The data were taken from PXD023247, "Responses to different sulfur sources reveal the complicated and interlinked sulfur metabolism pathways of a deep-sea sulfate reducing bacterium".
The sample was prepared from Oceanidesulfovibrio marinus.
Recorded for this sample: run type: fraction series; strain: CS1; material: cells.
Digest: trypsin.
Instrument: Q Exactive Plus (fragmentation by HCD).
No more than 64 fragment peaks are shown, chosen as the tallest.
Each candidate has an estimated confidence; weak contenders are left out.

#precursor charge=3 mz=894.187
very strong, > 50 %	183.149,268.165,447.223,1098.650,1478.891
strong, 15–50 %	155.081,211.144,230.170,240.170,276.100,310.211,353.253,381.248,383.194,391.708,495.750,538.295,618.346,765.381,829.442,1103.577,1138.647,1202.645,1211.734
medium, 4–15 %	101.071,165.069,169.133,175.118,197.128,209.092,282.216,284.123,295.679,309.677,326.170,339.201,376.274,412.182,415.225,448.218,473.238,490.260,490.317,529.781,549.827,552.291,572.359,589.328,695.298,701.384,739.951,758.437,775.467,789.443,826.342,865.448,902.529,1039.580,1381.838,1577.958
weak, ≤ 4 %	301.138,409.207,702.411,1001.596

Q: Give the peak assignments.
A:
| m/z | ion |
|---|---|
| 175.12 | y1 +R |
| 490.26 | y4 +SVE |
| 589.33 | y5 +V |
| 702.41 | y6 +L |
| 789.44 | y7 +S |
| 902.53 | y8 +L |
| 1001.60 | y9 +V |
| 1098.65 | y10 +P |
| 549.83 | y10++ |
| 1211.73 | y11 +L |
| 1381.84 | y13 +GI |
| 1478.89 | y14 +P |
| 739.95 | y14++ |
| 1577.96 | y15 +V |
| 618.35 | b4 |
| 765.38 | b5 +M[+15.9949] |
| 1103.58 | b8 +QPI |
| 1202.65 | b9 +V |
| 473.24 | y4-NH3 |
| 701.38 | b5-CH4SO |
| 829.44 | b6-CH4SO |
| 1039.58 | b8-CH4SO |
| 1138.65 | b9-CH4SO |
| 268.17 | int PGI |
| 310.21 | int PIV |
| 339.20 | int QPI |
| 381.25 | int PGIL |
| 101.07 | Imm-Q |
| 230.17 | whole tag |

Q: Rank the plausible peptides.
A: [+229.1629]-AM[+15.9949]GLM[+15.9949]QPIVPGILPVLSLVSVER (firm)

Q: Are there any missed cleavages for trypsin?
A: Missed cleavages: none.

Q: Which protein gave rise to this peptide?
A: Methylenetetrahydrofolate reductase (metF, A0A6P1ZMM6), residues 196 to 218.

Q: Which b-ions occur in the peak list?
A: b4, b5, b8 and b9.

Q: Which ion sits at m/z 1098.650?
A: Peak m/z 1098.650 -> y10: the last 10 residues (PVLSLVSVER), charge 1+.